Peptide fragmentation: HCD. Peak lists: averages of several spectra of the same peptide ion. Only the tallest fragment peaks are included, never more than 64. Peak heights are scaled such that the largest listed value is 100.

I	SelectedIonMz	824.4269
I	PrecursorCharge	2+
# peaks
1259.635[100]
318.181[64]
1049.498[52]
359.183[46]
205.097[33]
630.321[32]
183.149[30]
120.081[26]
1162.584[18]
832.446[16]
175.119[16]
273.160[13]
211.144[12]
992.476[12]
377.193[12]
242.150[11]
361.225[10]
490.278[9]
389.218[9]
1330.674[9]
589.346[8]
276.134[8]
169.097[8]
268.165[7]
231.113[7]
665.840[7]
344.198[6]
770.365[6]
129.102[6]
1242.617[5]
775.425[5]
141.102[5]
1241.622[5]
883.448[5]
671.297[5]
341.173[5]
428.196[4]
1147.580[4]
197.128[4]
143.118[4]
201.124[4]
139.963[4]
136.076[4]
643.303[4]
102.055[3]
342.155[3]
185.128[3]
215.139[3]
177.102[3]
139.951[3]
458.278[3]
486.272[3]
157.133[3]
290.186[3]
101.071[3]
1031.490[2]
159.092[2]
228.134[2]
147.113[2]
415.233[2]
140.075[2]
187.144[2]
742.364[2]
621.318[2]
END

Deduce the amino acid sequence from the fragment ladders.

Neutral mass 1646.839 Da (precursor m/z 824.4269, 2+).

y ladder as read from the C-terminus, with water plus a proton (19.018) as the base:
y1 175.119: +156.101 = R
y 377.193: +202.074 = a gap, perhaps A + M, or C + V, or D + S
y 490.278: +113.085 = L/I
y 589.346: +99.068 = V
y 775.425: +186.079 = W
y 832.446: +57.021 = G
y 992.476: +160.030 = a gap, perhaps C + G
y 1049.498: +57.022 = G
y 1162.584: +113.086 = L/I
y 1259.635: +97.051 = P
y 1330.674: +71.039 = A
Beyond the last y ion, up to the whole peptide (MH+): 317.17 = an unread stretch

b ladder as read from the N-terminus, with a proton (1.007) as the base:
b2 205.097: +204.090 = a gap, perhaps F + G
b3 318.181: +113.084 = L/I
b4 389.218: +71.037 = A
b5 486.272: +97.054 = P

The steps fix [204.090]LAPLG[160.030]GWVL[202.074]R, where a mass stands for residues that they leave open. Any L could be I.

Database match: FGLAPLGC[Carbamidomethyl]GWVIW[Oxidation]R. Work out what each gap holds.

204.090 = FG (calculated 204.090)
160.030 = C[Carbamidomethyl] (calculated 160.031)
202.074 = W[Oxidation] (calculated 202.074)
Peptide mass: 1646.839 Da (calculated).

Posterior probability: 99%
Annotated peaks:
- y1, 175.12
- y2, 377.19
- y3, 490.28
- y4, 589.35
- y5, 775.43
- y6, 832.45
- y7, 992.48
- y8, 1049.50
- y9, 1162.58
- y10, 1259.64
- y10++, 630.32
- y11, 1330.67
- y11++, 665.84
- b2, 205.10
- b3, 318.18
- b4, 389.22
- b5, 486.27
- y2-H2O, 359.18
- y10-NH3, 1242.62
- a2, 177.10
- a3, 290.19
- a4, 361.23
- a5, 458.28
- int(AP-CO), 141.10
- int(LA-CO), 157.13
- int(AP), 169.10
- int(PL-CO), 183.15
- int(LA), 185.13
- int(PL), 211.14
- int(GLA), 242.15
- int(PLG), 268.17
- int(VIW[Oxidation]), 415.23
- int(PLGC[Carbamidomethyl]), 428.20
- int(PLGC[Carbamidomethyl]GW), 671.30
- imm F, 120.08
- imm W, 159.09